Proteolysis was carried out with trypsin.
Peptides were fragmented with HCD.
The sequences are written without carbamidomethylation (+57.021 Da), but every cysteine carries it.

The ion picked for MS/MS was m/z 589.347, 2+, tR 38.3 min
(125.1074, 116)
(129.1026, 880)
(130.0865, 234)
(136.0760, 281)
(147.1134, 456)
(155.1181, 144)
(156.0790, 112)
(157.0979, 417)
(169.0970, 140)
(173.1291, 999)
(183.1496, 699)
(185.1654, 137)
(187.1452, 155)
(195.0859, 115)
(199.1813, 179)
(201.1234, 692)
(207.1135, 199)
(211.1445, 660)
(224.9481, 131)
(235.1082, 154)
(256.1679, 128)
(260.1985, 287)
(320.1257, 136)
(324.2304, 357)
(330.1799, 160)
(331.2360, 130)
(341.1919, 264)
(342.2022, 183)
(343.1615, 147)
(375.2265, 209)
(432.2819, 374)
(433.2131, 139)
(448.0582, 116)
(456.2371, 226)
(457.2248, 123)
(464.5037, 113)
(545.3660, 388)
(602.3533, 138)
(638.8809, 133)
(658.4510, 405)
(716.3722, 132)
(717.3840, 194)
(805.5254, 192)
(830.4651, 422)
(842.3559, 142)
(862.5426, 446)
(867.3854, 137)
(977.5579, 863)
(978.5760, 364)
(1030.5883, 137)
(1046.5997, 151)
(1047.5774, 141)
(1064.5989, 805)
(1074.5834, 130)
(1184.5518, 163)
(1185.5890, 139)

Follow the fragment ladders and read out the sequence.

Precursor (2+) at m/z 589.347: neutral mass 1176.679 Da.

y-ion ladder, read starting at the C-terminus, from H2O plus a proton (19.018):
y1 147.1134: +128.0956 = K
y2 260.1985: +113.0851 = L/I
y3 331.2360: +71.0375 = A
y4 432.2819: +101.0459 = T
y5 545.3660: +113.0841 = L/I
y6 658.4510: +113.0850 = L/I
y7 805.5254: +147.0744 = F
y8 862.5426: +57.0172 = G
y9 977.5579: +115.0153 = D
y10 1064.5989: +87.0410 = S
Remaining mass between the last y ion and MH+: 113.09 = L/I

The peptide comes out as LSDGFLLTALK, calculated mass 1176.675 Da. The ladders do not distinguish L from I.

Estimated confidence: confident
Assignments: 173.1291 a2; 129.1026 y1-18; 977.5579 y9; 1064.5989 y10; 201.1234 b2; 147.1134 y1; 862.5426 y8; 658.4510 y6; 545.3660 y5; 432.2819 y4; 260.1985 y2; 130.0865 y1-17; 805.5254 y7; 1046.5997 y10-18; 1047.5774 y10-17; 320.1257 int DGF; 331.2360 y3
Looks chimeric with: FSILDNIIDK/2 at m/z 589.33, with 235.1082 b2; 375.2265 y3; 602.3533 y5; 717.3840 y6; 830.4651 y7